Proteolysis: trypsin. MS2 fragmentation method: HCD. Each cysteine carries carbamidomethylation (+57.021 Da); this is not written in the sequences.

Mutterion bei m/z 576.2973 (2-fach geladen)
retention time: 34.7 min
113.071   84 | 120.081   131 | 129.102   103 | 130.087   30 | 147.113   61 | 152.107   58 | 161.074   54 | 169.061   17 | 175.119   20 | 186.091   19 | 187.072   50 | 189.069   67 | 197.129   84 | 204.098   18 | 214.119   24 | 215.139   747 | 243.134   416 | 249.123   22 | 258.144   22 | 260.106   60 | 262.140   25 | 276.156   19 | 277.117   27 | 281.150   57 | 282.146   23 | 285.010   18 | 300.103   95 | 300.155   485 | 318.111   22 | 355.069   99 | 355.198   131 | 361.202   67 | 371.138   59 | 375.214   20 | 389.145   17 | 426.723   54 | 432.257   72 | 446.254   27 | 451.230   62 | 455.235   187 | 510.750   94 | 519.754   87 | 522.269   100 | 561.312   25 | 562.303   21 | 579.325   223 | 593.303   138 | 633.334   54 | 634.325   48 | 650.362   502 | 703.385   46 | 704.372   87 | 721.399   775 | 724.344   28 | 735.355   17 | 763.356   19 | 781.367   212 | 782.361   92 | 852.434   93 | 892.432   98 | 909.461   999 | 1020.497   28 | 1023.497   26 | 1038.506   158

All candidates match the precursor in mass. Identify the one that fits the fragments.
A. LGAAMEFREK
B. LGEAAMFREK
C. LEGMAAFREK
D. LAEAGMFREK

The answer is C.

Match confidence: very high
What each peak is: Imm-F (120.08) | y1-H2O (129.10) | y1-NH3 (130.09) | y1 (147.11) | int. GM-CO (161.07) | int. EG-H2O (169.06) | int. EG (187.07) | int. GM (189.07) | a2 (215.14) | b2 (243.13) | y2-H2O (258.14) | int. GMA (260.11) | y2 (276.16) | b3-H2O (282.15) | int. EGM-H2O (300.10) | b3 (300.16) | int. EGM (318.11) | y6(2+) (361.20) | int. AFR (375.21) | y7(2+) (426.72) | y3 (432.26) | int. AAFR (446.25) | y8(2+) (455.24) | y9-H2O(2+) (510.75) | y9(2+) (519.75) | y4-H2O (561.31) | y4-NH3 (562.30) | y4 (579.33) | y5-NH3 (633.33) | y5 (650.36) | y6-H2O (703.39) | y6-NH3 (704.37) | y6 (721.40) | y7 (852.43) | y8-NH3 (892.43) | y8 (909.46) | y9-H2O (1020.50) | y9 (1038.51)